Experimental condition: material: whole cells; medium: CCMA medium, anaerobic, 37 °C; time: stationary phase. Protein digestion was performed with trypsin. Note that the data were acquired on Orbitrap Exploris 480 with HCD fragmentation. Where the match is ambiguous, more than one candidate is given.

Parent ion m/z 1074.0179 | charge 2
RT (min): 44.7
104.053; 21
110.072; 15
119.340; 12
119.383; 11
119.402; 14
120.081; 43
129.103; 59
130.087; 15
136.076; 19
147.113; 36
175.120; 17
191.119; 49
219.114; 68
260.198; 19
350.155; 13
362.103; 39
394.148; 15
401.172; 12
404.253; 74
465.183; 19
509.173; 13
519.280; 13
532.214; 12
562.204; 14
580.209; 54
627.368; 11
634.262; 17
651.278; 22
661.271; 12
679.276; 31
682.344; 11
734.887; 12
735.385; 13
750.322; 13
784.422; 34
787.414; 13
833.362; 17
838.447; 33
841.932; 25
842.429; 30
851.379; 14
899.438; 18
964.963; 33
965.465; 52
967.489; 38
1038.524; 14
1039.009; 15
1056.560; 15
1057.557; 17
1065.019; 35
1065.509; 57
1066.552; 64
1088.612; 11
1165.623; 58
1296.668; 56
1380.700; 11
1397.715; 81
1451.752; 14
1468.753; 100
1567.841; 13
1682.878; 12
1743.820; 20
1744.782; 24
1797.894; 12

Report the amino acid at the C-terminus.
K (lysine).

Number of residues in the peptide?
It contains 19 residues.

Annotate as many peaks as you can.
1468.753 [y13], 1397.715 [y12], 404.253 [y4], 219.114 [b2], 1066.552 [y9], 129.103 [y1-H2O], 1165.623 [y10], 1065.509 [precursor-NH3²⁺], 1296.668 [y11], 580.209 [b5], 965.465 [y17²⁺ iso1], 191.119 [a2], 120.081 [immonium F], 362.103 [internal-MDD], 967.489 [y8], 147.113 [y1], 1065.019 [precursor-H2O²⁺], 784.422 [y14²⁺], 964.963 [y17²⁺], 838.447 [y7], 679.276 [b6], 842.429 [y15²⁺ iso1], 841.932 [y15²⁺], 104.053 [immonium M], 260.198 [y2], 465.183 [b4], 136.076 [immonium Y], 899.438 [y16²⁺], 833.362 [b8-H2O], 130.087 [y1-NH3], 394.148 [internal-FMD], 562.204 [b5-H2O], 350.155 [b3], 509.173 [internal-FMDD], 750.322 [b7], 735.385 [y13²⁺ iso1], 519.280 [y5], 1797.894 [y16], 734.887 [y13²⁺], 661.271 [b6-H2O], 401.172 [internal-DDVA], 682.344 [y6], 1380.700 [y12-NH3]

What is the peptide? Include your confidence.
#1 AFMDDVATMVVERYDGSLK (0.99)

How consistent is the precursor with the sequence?
The calculated value is m/z 1074.0110, and the resulting error is +6.4 ppm.